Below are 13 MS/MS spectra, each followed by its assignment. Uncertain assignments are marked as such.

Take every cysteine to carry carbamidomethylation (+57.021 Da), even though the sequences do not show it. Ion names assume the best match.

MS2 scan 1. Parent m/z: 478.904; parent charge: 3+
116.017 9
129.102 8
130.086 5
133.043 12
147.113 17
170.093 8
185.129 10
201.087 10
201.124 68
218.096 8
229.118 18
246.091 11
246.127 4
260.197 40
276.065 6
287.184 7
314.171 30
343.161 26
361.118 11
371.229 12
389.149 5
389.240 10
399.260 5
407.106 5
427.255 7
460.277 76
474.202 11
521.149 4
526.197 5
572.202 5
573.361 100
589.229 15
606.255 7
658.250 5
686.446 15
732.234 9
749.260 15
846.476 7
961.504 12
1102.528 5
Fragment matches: y1-H2O (129.102), y1-NH3 (130.086), imm C(cam) (133.043), y1 (147.113), int. IA (185.129), int. AE (201.087), a2 (201.124), int. NM-CO (218.096), b2 (229.118), int. NM (246.091), y2 (260.197), int. DC (276.065), y5^2+ (287.184), int. IAE (314.171), b3 (343.161), int. NMD (361.118), y3-H2O (371.229), int. DCI (389.149), y3 (389.240), int. MDC (407.106), int. IIAE (427.255), y4 (460.277), b4 (474.202), int. NMDC (521.149), b5-NH3 (572.202), y5 (573.361), b5 (589.229), y6 (686.446), b6-NH3 (732.234), b6 (749.260), y7 (846.476), y8 (961.504)
Candidates, best first:
* DLNMDCIIAEIK (0.99)
Mods: only the fixed ones
Residues whose order the peaks leave open: D1-L2

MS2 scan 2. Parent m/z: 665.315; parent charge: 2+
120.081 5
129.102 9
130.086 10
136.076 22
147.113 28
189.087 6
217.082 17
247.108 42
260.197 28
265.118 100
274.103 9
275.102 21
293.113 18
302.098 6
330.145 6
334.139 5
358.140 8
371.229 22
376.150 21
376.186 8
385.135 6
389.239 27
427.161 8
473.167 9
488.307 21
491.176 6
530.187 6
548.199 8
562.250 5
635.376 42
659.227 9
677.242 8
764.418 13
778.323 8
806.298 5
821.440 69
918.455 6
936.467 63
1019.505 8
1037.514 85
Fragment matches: imm F (120.081), y1-H2O (129.102), y1-NH3 (130.086), imm Y (136.076), y1 (147.113), int. TD-CO (189.087), int. TD (217.082), y2 (260.197), a2 (265.118), int. TDG (274.103), b2-H2O (275.102), b2 (293.113), int. DGE (302.098), int. GEF (334.139), y3-H2O (371.229), b3-H2O (376.150), int. EFV (376.186), y3 (389.239), y4 (488.307), b4-H2O (491.176), b5-H2O (548.199), y5 (635.376), b6-H2O (677.242), y6 (764.418), y7 (821.440), y8-H2O (918.455), y8 (936.467), y9-H2O (1019.505), y9 (1037.514)
Candidates, best first:
* EYTDGEFVEIK (0.99)
Mods: none
From protein: Ferroxidase HEPHL1 (HEPHL1, Q6MZM0)
Residues: 789-799
Residues whose order the peaks leave open: E1-Y2

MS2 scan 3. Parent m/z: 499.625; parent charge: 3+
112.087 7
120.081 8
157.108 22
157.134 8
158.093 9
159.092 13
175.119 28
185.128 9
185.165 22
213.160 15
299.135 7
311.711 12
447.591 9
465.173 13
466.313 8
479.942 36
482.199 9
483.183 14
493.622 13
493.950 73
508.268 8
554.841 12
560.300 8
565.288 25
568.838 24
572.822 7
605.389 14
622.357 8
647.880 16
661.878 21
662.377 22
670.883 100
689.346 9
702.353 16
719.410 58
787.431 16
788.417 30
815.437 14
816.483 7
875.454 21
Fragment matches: imm R-NH3 (112.087), imm F (120.081), y1-H2O (157.108), y1-NH3 (158.093), imm W (159.092), y1 (175.119), int. VI-CO (185.165), int. VI (213.160), b5^2+ (311.711), y11^3+ (447.591), b4 (466.313), p-H2O^3+ (493.622), p-NH3^3+ (493.950), y3 (508.268), y4 (565.288), b10^2+ (568.838), y9^2+ (572.822), b5-NH3 (605.389), y10^2+ (622.357), b11^2+ (661.878), b11^2+ isotope (662.377), y11^2+ (670.883), b7-NH3 (816.483), y7 (875.454)
Candidates, best first:
* RPVIRPNVGFWR (0.99)
Mods: none
From protein: Dual specificity protein phosphatase 14 (DUSP14, O95147)
Residues: 145-156
Residues whose order the peaks leave open: P6-V8

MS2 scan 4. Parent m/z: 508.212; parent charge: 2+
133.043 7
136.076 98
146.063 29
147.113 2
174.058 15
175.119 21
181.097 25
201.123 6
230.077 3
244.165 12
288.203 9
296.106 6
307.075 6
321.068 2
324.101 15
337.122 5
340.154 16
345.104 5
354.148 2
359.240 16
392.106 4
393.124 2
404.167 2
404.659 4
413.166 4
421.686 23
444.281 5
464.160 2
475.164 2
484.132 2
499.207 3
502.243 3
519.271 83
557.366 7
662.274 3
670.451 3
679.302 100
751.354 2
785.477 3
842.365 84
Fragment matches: imm C(cam) (133.043), imm Y (136.076), a1 (146.063), b1 (174.058), y1 (175.119), y2 (288.203), int. YC-CO (296.106), int. CC (321.068), int. YC (324.101), b2 (337.122), y5^2+ (340.154), y3 (359.240), int. CCA (392.106), y6^2+ (421.686), int. YCC (484.132), p-H2O^2+ (499.207), y4-NH3 (502.243), y4 (519.271), y5-NH3 (662.274), y5 (679.302), y6 (842.365)
Candidates, best first:
* [+42.0106]-MYCCALR (0.99)
Mods: acetylation on the N-terminus
From protein: Keratin-associated protein 3-1 (KRTAP3-1, Q9BYR8)
Residues: 1-7
Residues whose order the peaks leave open: none

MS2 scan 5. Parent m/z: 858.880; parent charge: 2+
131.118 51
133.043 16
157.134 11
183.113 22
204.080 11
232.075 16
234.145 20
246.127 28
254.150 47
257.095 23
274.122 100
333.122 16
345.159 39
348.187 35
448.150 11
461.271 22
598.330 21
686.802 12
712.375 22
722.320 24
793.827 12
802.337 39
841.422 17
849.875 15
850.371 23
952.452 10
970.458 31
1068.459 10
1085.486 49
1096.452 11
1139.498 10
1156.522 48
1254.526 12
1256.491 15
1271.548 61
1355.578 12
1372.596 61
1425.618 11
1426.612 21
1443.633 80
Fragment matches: imm C(cam) (133.043), int. CA-CO (204.080), int. CA (232.075), y2 (234.145), a2 (246.127), b2 (274.122), int. CAT (333.122), b3 (345.159), y3 (348.187), int. CATD (448.150), y4 (461.271), y5 (598.330), y12^2+ (686.802), y6 (712.375), y13^2+ (722.320), y14-NH3^2+ (793.827), y14^2+ (802.337), y7 (841.422), p-H2O^2+ (849.875), p-NH3^2+ (850.371), y8-H2O (952.452), y8 (970.458), y9-NH3 (1068.459), y9 (1085.486), y10-NH3 (1139.498), y10 (1156.522), y11-NH3 (1254.526), b11 (1256.491), y11 (1271.548), y12-NH3 (1355.578), y12 (1372.596), y13-H2O (1425.618), y13-NH3 (1426.612), y13 (1443.633)
Candidates, best first:
* LCATDADEENHLNSK (0.99)
Mods: only the fixed ones
From protein: Desmoglein-4 (DSG4, Q86SJ6)
Residues: 179-193
Residues whose order the peaks leave open: S14-K15

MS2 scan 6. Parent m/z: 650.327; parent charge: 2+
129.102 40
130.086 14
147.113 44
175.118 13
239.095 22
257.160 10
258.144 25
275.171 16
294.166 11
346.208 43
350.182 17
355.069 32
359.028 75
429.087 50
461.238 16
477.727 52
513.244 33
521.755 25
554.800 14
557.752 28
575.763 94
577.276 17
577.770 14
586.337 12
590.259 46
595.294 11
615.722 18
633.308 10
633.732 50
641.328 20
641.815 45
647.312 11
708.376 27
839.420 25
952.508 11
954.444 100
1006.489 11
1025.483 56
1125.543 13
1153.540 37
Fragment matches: y1-H2O (129.102), y1-NH3 (130.086), y1 (147.113), y2-H2O (257.160), y2-NH3 (258.144), y2 (275.171), b2 (294.166), y3 (346.208), y4 (461.238), b8^2+ (477.727), b9^2+ (513.244), b10^2+ (577.276), b5 (595.294), p-H2O^2+ (641.328), p-NH3^2+ (641.815), b6 (708.376), b7 (839.420), b8 (954.444), y9 (1006.489), b9 (1025.483), a10 (1125.543), b10 (1153.540)
Candidates, best first:
* HRTEALMDAQK (0.99)
Mods: none
From protein: Laminin subunit beta-2 (LAMB2, P55268)
Residues: 1366-1376
Residues whose order the peaks leave open: H1-R2, T3-A5

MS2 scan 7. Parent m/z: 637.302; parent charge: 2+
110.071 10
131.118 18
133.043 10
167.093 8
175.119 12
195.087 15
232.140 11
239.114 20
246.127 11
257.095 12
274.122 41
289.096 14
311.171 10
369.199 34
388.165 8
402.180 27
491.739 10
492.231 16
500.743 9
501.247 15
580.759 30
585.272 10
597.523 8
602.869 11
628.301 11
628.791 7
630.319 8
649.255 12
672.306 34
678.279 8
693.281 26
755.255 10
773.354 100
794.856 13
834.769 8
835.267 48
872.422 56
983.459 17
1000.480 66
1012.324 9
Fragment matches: imm H (110.071), imm C(cam) (133.043), int. HG-CO (167.093), y1 (175.119), int. HG (195.087), y2 (232.140), a2 (246.127), b2 (274.122), int. CQ (289.096), y3 (369.199), int. CQV (388.165), b3 (402.180), y9-H2O^2+ (491.739), y9-NH3^2+ (492.231), y9^2+ (500.743), b4 (501.247), y10^2+ (580.759), y5 (585.272), p-H2O^2+ (628.301), p-NH3^2+ (628.791), y6 (672.306), y7 (773.354), y8 (872.422), y9-NH3 (983.459), y9 (1000.480)
Candidates, best first:
* LCQVTSTDHGR (0.99)
Mods: only the fixed ones
From protein: Sialidase-2 (NEU2, Q9Y3R4)
Residues: 124-134
Residues whose order the peaks leave open: T7-D8

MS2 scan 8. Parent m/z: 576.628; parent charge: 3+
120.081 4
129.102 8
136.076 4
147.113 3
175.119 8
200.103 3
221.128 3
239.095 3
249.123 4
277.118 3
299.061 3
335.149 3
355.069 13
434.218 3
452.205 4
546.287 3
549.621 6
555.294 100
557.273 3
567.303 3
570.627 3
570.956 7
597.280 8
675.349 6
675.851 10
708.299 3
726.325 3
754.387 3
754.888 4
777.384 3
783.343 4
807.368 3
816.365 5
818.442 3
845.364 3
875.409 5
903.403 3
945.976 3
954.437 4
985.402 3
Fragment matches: y1 (175.119), p-CH4SO^3+ (555.294), p-H2O^3+ (570.627), p-NH3^3+ (570.956), b13^2+ (777.384), y7 (816.365)
Candidates, best first:
* RPEM[+15.9949]LLRPESCPAR (0.60)

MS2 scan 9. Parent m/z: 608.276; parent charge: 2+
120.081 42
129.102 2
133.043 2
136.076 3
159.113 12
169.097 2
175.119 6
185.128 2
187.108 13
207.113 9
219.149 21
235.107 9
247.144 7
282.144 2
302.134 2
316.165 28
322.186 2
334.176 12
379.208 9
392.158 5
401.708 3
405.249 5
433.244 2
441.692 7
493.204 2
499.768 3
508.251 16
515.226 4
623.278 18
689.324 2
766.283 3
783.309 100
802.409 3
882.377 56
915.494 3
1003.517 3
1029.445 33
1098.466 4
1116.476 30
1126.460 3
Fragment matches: imm F (120.081), imm C(cam) (133.043), a2 (159.113), b2-H2O (169.097), y1 (175.119), b2 (187.108), int. SF-CO (207.113), int. FV-CO (219.149), int. SF (235.107), int. FV (247.144), b3-H2O (316.165), y2 (322.186), b3 (334.176), y3 (379.208), y6^2+ (392.158), a4 (405.249), b4 (433.244), y7^2+ (441.692), y4 (508.251), y8^2+ (515.226), y5 (623.278), y6-NH3 (766.283), y6 (783.309), y7 (882.377), y8 (1029.445), y9-H2O (1098.466), y9 (1116.476)
Candidates, best first:
* VSFVCDEGFR (0.99)
Mods: only the fixed ones
From protein: Complement receptor type 1 (CR1, P17927)
Residues whose order the peaks leave open: none

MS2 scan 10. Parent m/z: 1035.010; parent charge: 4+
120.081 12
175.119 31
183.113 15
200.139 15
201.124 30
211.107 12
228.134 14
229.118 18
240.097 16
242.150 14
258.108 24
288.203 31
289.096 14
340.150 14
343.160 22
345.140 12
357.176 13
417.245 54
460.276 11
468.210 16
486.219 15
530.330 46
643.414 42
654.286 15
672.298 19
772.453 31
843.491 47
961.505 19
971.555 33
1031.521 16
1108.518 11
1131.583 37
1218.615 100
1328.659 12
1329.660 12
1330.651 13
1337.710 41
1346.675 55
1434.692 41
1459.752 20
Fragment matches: imm F (120.081), y1 (175.119), int. LN-CO (200.139), a2 (201.124), b2-H2O (211.107), int. LN (228.134), b2 (229.118), int. EQ-H2O (240.097), int. QL (242.150), int. EQ (258.108), y2 (288.203), int. CQ (289.096), b3-H2O (340.150), int. SEQ (345.140), int. VEQ (357.176), y3 (417.245), b4-H2O (468.210), b4 (486.219), y4 (530.330), y5 (643.414), b5-H2O (654.286), b5 (672.298), y6 (772.453), y7 (843.491), y8 (971.555), y9 (1131.583), y10 (1218.615), y11-H2O (1328.659), y11-H2O isotope (1329.660), y11 (1346.675), y12 (1459.752)
Candidates, best first:
* EVEQWFATQTEELNKQVVSSSEQLQSCQAEIIELR (0.90)
Mods: only the fixed ones
From protein: Keratin, type I cuticular Ha4 (KRT34, O76011)
Residues: 242-276
Residues whose order the peaks leave open: E1-V2, E3-Q4, F6-Q23

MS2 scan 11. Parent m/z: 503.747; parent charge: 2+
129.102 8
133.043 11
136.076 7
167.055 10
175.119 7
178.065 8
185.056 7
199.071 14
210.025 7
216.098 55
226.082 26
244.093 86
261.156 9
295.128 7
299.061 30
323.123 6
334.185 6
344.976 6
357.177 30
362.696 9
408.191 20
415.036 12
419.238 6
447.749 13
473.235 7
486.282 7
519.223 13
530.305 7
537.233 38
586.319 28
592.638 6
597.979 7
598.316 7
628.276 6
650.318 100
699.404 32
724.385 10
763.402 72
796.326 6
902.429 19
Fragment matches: y1-H2O (129.102), a2 (216.098), b2-H2O (226.082), b2 (244.093), y2 (261.156), b3 (357.177), y3 (408.191), y4-CH4SO (473.235), y4-H2O (519.223), y4 (537.233), y5-CH4SO (586.319), y5 (650.318), y6-CH4SO (699.404), y6 (763.402)
Candidates, best first:
* NEILEM[+15.9949]NK (0.99)
Mods: oxidation on M6
From protein: Keratin, type II cuticular Hb2 (KRT82, Q9NSB4)
Residues: 334-341
Residues whose order the peaks leave open: N1-E2, N7-K8

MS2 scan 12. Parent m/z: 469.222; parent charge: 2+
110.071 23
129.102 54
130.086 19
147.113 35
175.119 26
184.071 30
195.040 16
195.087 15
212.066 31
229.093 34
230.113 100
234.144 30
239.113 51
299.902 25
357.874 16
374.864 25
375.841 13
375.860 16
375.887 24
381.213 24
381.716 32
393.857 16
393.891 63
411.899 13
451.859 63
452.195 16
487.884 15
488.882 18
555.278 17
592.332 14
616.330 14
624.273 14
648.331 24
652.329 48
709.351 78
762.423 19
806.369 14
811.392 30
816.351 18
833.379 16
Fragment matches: y1-H2O (129.102), y1-NH3 (130.086), y1 (147.113), b2-NH3 (212.066), b2 (229.093), y2 (234.144), y3 (381.213), y5 (555.278), y6 (652.329), y7 (709.351), y8-NH3 (806.369)
Candidates, best first:
* NNGPSSFSK (0.99)
Mods: none
From protein: Integrin alpha-V (ITGAV, P06756)
Residues: 814-822
Residues whose order the peaks leave open: none

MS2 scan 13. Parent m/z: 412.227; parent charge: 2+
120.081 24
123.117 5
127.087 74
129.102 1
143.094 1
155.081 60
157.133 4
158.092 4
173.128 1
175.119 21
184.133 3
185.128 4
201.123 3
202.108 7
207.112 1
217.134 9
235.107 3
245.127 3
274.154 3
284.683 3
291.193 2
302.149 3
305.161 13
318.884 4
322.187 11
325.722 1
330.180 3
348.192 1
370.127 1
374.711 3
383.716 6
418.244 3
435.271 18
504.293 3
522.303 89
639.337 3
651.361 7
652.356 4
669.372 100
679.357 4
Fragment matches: imm F (120.081), a2 (127.087), b2 (155.081), y1-NH3 (158.092), int. SL-CO (173.128), y1 (175.119), int. SL (201.123), int. FS-CO (207.112), int. PF-CO (217.134), int. FS (235.107), int. PF (245.127), a3 (274.154), b3 (302.149), y2-NH3 (305.161), y2 (322.187), int. FSL-H2O (330.180), int. FSL (348.192), y6-H2O^2+ (374.711), y6^2+ (383.716), y3-NH3 (418.244), y3 (435.271), y4-H2O (504.293), y4 (522.303), y5-H2O (651.361), y5 (669.372)
Candidates, best first:
* GPFSLFR (0.99)
Mods: none
From protein: Autophagy-related protein 9B (ATG9B, Q674R7)
Residues: 407-413
Residues whose order the peaks leave open: none

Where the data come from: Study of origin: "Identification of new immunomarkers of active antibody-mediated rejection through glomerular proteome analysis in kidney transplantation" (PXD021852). The sample was taken from Homo sapiens. The digestion used trypsin. Instrument | Orbitrap Fusion Lumos.